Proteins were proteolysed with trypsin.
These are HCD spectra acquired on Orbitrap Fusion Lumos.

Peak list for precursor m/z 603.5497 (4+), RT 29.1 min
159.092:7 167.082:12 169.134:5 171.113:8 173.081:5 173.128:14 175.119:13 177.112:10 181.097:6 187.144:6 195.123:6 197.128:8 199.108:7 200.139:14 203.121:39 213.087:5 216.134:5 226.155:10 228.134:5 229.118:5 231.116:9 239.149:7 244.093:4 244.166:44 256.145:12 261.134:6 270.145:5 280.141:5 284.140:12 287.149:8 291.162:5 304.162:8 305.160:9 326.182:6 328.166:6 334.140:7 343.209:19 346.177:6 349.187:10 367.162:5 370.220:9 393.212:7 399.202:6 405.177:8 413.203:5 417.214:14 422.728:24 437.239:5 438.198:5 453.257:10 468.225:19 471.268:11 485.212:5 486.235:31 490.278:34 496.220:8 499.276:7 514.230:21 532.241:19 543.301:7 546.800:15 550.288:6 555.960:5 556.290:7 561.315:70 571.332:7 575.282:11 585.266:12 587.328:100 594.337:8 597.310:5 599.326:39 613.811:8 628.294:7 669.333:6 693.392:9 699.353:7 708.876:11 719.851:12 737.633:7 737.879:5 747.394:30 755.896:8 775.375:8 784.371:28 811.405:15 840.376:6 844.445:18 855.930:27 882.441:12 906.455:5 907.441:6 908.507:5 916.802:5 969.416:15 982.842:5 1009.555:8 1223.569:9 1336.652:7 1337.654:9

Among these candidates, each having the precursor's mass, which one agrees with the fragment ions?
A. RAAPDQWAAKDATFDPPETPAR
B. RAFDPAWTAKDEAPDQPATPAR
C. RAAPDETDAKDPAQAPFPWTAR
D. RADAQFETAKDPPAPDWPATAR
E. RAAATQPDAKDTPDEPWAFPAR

The answer is E. The matched b and y ions number 5 for A, 2 for B, 1 for C, 1 for D and 15 for E.

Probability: 99%
Annotation:
* 175.119 = y1
* 343.209 = y3
* 490.278 = y4
* 561.315 = y5
* 747.394 = y6
* 844.445 = y7
* 422.728 = y7++
* 370.220 = b4
* 471.268 = b5
* 599.326 = b6
* 811.405 = b8
* 882.441 = b9
* 613.811 = b12++
* 719.851 = b14++
* 784.371 = b15++
* 326.182 = y3-NH3
* 453.257 = b5-H2O
* 291.162 = b6-H2O++
* 571.332 = a6
* 628.294 = internal-PDAKDT
* 159.092 = Imm-W